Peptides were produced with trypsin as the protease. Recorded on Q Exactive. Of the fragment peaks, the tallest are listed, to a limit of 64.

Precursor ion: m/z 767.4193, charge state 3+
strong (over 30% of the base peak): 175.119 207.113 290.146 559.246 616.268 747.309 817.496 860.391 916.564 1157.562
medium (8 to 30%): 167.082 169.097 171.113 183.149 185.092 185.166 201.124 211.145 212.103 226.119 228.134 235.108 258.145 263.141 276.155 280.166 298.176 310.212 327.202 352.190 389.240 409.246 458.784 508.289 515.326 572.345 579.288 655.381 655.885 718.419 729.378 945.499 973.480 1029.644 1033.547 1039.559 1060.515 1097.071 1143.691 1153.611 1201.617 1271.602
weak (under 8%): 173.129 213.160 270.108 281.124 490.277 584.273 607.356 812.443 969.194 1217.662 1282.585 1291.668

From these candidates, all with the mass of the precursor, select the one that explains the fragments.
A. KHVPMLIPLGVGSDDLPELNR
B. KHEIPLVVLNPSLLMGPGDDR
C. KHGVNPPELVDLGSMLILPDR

B, KHEIPLVVLNPSLLMGPGDDR.

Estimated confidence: 99%
Peak assignments: 616.268 y6, 747.309 y7, 1157.562 y11, 817.496 b7, 290.146 y2, 916.564 b8, 860.391 y8, 175.119 y1, 559.246 y5, 458.784 b8²⁺, 973.480 y9, 508.289 b4, 1143.691 b10, 1271.602 y12, 409.246 b7²⁺, 211.145 IP internal, 1060.515 y10, 201.124 SL internal, 183.149 IP-CO internal, 1029.644 b9, 310.212 PLV internal, 298.176 PSL internal, 280.166 PSL-H2O internal, 212.103 NP internal, 185.166 LV-CO internal, 228.134 LN internal, 167.082 PS-H2O internal, 185.092 PS internal, 572.345 b10²⁺, 515.326 b9²⁺, 718.419 b6, 655.885 b12-NH3²⁺, 327.202 VLN internal, 579.288 y11²⁺, 655.381 b12-H2O²⁺, 213.160 LV internal, 490.277 b4-H2O, 173.129 SL-CO internal, 270.108 PGD internal